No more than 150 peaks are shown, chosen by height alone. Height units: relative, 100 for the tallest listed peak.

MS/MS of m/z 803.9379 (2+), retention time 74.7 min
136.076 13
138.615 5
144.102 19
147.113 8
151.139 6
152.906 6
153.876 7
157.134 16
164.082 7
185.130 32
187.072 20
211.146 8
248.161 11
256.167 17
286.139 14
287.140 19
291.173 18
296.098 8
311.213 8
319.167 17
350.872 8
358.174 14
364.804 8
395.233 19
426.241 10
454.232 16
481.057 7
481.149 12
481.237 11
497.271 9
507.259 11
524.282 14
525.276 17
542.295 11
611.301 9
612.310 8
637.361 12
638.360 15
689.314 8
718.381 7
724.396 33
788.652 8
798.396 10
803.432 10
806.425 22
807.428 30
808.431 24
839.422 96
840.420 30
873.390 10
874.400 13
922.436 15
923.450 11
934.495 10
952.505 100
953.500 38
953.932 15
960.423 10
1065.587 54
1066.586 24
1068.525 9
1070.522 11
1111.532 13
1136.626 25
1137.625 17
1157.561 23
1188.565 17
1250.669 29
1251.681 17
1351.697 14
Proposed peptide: KQVEGVPDLVHVMR (toss-up)
Measured neutral mass: 1605.861 Da
Fragment matches: b10 (1065.59); b10 isotope (1066.59); b5-NH3 (525.28); b5-H2O (524.28); b5 (542.30)

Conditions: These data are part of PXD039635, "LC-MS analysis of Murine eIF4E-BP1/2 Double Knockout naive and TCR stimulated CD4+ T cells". Sample organism: Mus musculus. Sample details: material: CD4+ T cells. Protease: trypsin. MS instrument: Orbitrap Fusion.